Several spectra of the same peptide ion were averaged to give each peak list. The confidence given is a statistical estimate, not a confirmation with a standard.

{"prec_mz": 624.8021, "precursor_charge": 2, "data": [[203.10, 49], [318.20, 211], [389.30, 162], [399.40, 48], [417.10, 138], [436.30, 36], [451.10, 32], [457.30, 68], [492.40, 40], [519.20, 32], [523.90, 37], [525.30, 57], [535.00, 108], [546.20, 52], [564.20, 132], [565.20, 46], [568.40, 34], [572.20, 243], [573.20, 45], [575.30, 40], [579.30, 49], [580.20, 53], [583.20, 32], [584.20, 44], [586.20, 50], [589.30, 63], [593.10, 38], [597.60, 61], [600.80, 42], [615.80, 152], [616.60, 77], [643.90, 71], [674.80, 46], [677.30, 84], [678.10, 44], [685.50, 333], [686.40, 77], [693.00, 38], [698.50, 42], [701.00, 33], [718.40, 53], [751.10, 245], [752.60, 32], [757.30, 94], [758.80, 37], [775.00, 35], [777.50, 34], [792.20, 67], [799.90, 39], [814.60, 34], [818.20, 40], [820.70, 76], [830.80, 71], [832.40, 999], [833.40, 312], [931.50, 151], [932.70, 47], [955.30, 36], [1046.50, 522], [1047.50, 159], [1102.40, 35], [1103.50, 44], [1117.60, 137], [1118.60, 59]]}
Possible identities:
1) MADVFIDYFK | 99%
Molecular formula: C60H85N11O16S
Monoisotopic mass: 1247.5896 Da
Matched intensity: 67%
Backbone bonds with an ion: 9 of 9
Organism: Schizosaccharomyces pombe
Order not fixed by the main ion series: none
Explained peaks: 203.10 b2, 318.20 b3, 389.30 a4, 417.10 b4, 457.30 y3, 546.20 b5-H2O, 564.20 b5, 565.20 b5 M+1, 572.20 y4, 573.20 y4 M+1, 615.80 parent-H2O++, 677.30 b6, 685.50 y5, 686.40 y5 M+1, 792.20 b7, 832.40 y6, 833.40 y6 M+1, 931.50 y7, 955.30 b8, 1046.50 y8, 1047.50 y8 M+1, 1102.40 b9, 1117.60 y9, 1118.60 y9 M+1

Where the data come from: The sample under study is from Schizosaccharomyces pombe. The method of fragmentation was CID. Fragment m/z values are accurate only to about 0.5.